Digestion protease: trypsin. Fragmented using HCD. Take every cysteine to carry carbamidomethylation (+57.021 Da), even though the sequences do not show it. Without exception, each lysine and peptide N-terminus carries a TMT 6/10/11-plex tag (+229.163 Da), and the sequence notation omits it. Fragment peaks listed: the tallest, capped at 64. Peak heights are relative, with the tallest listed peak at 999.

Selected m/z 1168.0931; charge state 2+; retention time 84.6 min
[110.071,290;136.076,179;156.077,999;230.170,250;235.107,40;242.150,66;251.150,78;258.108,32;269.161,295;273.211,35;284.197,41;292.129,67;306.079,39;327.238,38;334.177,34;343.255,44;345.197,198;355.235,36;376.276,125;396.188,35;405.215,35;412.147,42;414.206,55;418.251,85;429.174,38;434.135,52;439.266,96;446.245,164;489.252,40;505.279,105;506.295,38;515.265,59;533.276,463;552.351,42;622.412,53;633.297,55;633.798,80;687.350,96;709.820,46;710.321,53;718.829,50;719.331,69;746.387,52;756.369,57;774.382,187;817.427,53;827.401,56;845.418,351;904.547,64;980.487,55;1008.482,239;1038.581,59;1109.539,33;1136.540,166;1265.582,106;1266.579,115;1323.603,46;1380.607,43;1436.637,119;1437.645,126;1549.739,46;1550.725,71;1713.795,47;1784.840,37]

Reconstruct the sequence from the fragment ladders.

Precursor m/z = 1168.0931, charge = 2+, neutral mass = 2334.172 Da.

y-ion ladder, read starting at the C-terminus, from H2O plus a proton (19.018):
y1 156.077: +137.059 = H
y2 269.161: +113.084 = L/I
y4 439.266: +170.105 = a gap, perhaps A + V, or G + L/I
y5 552.351: +113.085 = L/I
Mass difference, last y ion to MH+: 1782.83 = a gap (residues unknown)

b fragments, read from the N-terminus, starting with one proton (1.007):
b1 345.197: +344.190 = D with the terminal +229.16
b2 446.245: +101.048 = T
b3 533.276: +87.031 = S
b5 687.350: +154.074 = a gap, perhaps G + P
b6 774.382: +87.032 = S
b7 845.418: +71.036 = A
b8 1008.482: +163.064 = Y
b9 1136.540: +128.058 = Q
b10 1265.582: +129.042 = E
b(n) 1436.637: +171.055 = a gap, perhaps G + N
b(n) 1549.739: +113.102 = L/I

From b 1549.739, y 552.351 and the neutral mass: 234.10 = a gap, perhaps A + Y, or F + S, or H + P

The steps fix DTS<154.074>SAYQE<171.055>L<234.10>L<170.105>LH, where a mass stands for residues that they leave open. Leu and Ile weigh the same, so both are written L.

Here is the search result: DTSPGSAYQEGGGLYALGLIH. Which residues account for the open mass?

The gap of 154.074 is PG, calculated 154.074.
The gap of 171.055 is GGG, calculated 171.064.
The gap of 234.10 is YA, calculated 234.100.
The gap of 170.105 is GL, calculated 170.106.
Calculated mass 2334.169 Da; observed 2334.172 Da.

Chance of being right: 99%
Interpreted peaks: y1 = 156.077, b3 = 533.276, b7 = 845.418, y2 = 269.161, imm(H) = 110.071, intact tag = 230.170, b8 = 1008.482, b1 = 345.197, b6 = 774.382, imm(Y) = 136.076, b9 = 1136.540, b2 = 446.245, b13 M+1 = 1437.645, b13 = 1436.637, b10 M+1 = 1266.579, b10 = 1265.582, a3 = 505.279, y4 = 439.266, b5 = 687.350, a2 = 418.251, y2-H2O = 251.150, int(YQ) = 292.129, int(ALG) = 242.150, b3-H2O = 515.265, b6-H2O = 756.369, b7-H2O = 827.401, a8 = 980.487, a7 = 817.427, a6 = 746.387, b14 = 1549.739, y5 = 552.351, int(LGL) = 284.197, int(AY) = 235.107, int(ALGL) = 355.235, int(GLYA) = 405.215, int(GLY) = 334.177, int(QE) = 258.108